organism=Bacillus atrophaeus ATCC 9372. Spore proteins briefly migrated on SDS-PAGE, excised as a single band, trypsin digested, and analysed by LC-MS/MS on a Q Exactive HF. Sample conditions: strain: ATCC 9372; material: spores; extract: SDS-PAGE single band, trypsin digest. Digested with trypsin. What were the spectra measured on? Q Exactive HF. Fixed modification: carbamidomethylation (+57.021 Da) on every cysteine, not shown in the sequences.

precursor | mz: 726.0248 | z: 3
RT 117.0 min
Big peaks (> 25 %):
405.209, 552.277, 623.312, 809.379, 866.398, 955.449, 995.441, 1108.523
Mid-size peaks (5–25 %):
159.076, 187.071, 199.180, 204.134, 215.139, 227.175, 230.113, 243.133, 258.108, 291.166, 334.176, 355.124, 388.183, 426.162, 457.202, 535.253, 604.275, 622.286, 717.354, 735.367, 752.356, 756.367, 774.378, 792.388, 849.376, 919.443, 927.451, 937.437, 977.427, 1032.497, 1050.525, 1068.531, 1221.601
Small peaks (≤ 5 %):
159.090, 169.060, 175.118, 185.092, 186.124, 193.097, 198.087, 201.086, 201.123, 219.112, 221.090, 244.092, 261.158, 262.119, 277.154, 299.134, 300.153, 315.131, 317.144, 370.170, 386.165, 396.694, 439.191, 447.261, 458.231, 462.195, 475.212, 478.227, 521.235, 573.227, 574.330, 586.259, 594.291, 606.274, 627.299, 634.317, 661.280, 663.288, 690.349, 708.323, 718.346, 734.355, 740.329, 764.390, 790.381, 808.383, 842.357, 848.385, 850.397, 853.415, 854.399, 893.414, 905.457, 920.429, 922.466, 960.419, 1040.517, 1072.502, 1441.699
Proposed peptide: TGASSAFLGYLIEGGEAFNSGK
How sure: 99%
Formula: C97H146N24O33 | Explained intensity: 84% | Cleavages seen: 18 of 21 | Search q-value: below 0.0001 | Source protein: Dipeptide ABC transporter (Dipeptide-binding lipoprotein) (BATR1942_04165, A0ABM5LVM4)
Peak annotations:
159.08,b2
169.06,int EG-H2O
186.12,y2-H2O
187.07,int EG
193.10,int GY-CO
199.18,int LI-CO
201.09,int EA
204.13,y2
215.14,int IE-CO
219.11,int AF
221.09,int GY
227.18,int LI
230.11,b3
243.13,int IE
244.09,int EGG
258.11,int GEA
261.16,int FL
262.12,int FN
277.15,int YL
291.17,y3
299.13,b4-H2O
300.15,int IEG
315.13,int GGEA
317.14,b4
334.18,int LGY
386.17,b5-H2O
388.18,y4-NH3
405.21,y4
447.26,int LGYL
457.20,b6-H2O
462.20,int EAFN
475.21,b6
535.25,y5-NH3
552.28,y5
594.29,a7
604.28,b7-H2O
622.29,b7
623.31,y6
717.35,b8-H2O
735.37,b8
752.36,y7
764.39,a9
774.38,b9-H2O
792.39,b9
809.38,y8
848.39,y9-H2O
849.38,y9-NH3
866.40,y9
927.45,a10
937.44,b10-H2O
955.45,b10
977.43,y10-H2O
995.44,y10
1050.53,b11-H2O
1068.53,b11
1108.52,y11
1221.60,y12
1441.70,y14